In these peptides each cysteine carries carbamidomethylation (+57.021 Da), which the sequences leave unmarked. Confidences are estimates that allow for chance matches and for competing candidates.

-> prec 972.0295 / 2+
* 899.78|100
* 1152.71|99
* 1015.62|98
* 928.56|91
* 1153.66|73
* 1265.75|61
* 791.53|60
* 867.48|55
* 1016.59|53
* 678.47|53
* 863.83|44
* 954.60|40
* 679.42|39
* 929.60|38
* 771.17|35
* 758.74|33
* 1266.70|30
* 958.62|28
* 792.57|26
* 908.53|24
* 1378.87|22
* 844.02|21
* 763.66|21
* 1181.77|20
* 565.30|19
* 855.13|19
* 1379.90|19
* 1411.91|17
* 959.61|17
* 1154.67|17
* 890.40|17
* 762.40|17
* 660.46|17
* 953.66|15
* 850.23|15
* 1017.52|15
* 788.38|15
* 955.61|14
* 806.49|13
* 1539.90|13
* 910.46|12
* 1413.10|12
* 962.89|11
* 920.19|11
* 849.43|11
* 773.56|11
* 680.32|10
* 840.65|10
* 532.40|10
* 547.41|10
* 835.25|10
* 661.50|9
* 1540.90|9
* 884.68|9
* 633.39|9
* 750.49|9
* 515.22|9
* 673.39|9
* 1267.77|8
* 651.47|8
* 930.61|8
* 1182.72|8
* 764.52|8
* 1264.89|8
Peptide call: SGLGLHLIHGPVTEQWAK (prob. 99%)
Modified residues: none
Molecular formula: C89H139N25O24
Precursor mass error: +1.0 ppm
Backbone bonds with an ion: 10 of 17
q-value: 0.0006
Precursor neutral mass: 1942.044 Da
What each peak is: 532.40 (y4+), 762.40 (y6+), 958.62 (y8+), 1015.62 (y9+), 1152.71 (y10+), 1265.75 (y11+), 633.39 (y11++), 1378.87 (y12+), 758.74 (y13++), 565.30 (b6+), 678.47 (b7+), 791.53 (b8+), 1181.77 (b12+), 1411.91 (b14+), 1539.90 (b15+), 863.83 (b16++), 547.41 (b6-H2O+), 660.46 (b7-H2O+), 773.56 (b8-H2O+), 1264.89 (b13-H2O+), 763.66 (a8+), 928.56 (b9+ or y17++), 792.57 (b8+ isotope), 959.61 (y8+ isotope), 1016.59 (y9+ isotope), 1153.66 (y10+ isotope), 1182.72 (b12+ isotope), 1266.70 (y11+ isotope), 1379.90 (y12+ isotope), 1413.10 (b14+ isotope), 1540.90 (b15+ isotope)

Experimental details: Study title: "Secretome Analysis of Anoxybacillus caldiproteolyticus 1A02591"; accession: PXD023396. The sample was sourced from Thermaerobacillus caldiproteolyticus. Experimental condition: strain: 1A02591; material: culture supernatant (secretome); medium: casein medium (0.3% casein, 0.2% yeast extract, artificial seawater, pH 7.5); time: 12 h growth at 55°C; extract: TCA/acetone precipitated proteins, trypsin digest; genome: JAEILW000000000. Enzyme used for proteolysis: trypsin. Mass spectrometer: LTQ Orbitrap Elite. Fragmentation method: CID. The fragment scans are low resolution (about ±0.5 m/z).